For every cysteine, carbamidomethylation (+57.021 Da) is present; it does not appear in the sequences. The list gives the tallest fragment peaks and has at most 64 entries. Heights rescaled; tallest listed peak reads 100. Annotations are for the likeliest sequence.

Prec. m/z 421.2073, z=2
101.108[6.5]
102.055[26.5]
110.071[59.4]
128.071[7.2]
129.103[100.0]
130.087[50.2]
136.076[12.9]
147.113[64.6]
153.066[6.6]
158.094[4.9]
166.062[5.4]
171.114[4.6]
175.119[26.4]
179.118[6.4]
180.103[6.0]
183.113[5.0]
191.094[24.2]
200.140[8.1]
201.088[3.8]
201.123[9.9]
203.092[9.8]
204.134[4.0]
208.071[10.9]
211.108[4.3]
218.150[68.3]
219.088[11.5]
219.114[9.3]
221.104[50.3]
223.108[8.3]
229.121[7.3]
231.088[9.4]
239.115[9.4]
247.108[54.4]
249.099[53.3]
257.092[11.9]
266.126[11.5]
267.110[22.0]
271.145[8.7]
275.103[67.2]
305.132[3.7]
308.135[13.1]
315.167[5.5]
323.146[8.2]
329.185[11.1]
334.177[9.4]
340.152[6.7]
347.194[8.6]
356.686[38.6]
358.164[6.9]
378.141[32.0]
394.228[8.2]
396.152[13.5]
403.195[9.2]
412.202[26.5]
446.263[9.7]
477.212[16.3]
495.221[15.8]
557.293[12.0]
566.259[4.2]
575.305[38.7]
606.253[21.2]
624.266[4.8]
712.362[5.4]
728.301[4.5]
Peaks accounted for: 147.113: y1, 218.150: y2, 347.194: y3, 446.263: y4, 575.305: y5, 712.362: y6, 356.686: y6++, 267.110: b2, 396.152: b3, 495.221: b4, 624.266: b5, 129.103: y1-H2O, 130.087: y1-NH3, 200.140: y2-H2O, 201.123: y2-NH3, 329.185: y3-H2O, 557.293: y5-H2O, 249.099: b2-H2O, 378.141: b3-H2O, 477.212: b4-H2O, 606.253: b5-H2O, 102.055: a1, 239.115: a2, 412.202: precursor-H2O++, 201.088: int(EA), 211.108: int(EV-H2O), 229.121: int(EV), 340.152: int(EVE-H2O), 358.164: int(EVE), 101.108: immonium K, 110.071: immonium H
Sequences that fit:
#1 (+42.01)-SHEVEAK [high, 90%]
PTMs: acetylation on the N-terminus
Chemical formula: C35H56N10O14
Share of listed intensity explained: 63%
Measured neutral mass: 840.400 Da
Order not shown by the fragments: none

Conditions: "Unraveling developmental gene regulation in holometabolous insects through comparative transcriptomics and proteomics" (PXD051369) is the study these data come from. Origin (species): Bombyx mori. Experimental condition: material: whole animal; time: pupa, day 3 post-pupation; stage: pupa. Digestion enzyme: trypsin. Fragment spectra were generated by HCD and measured on Orbitrap Exploris 480.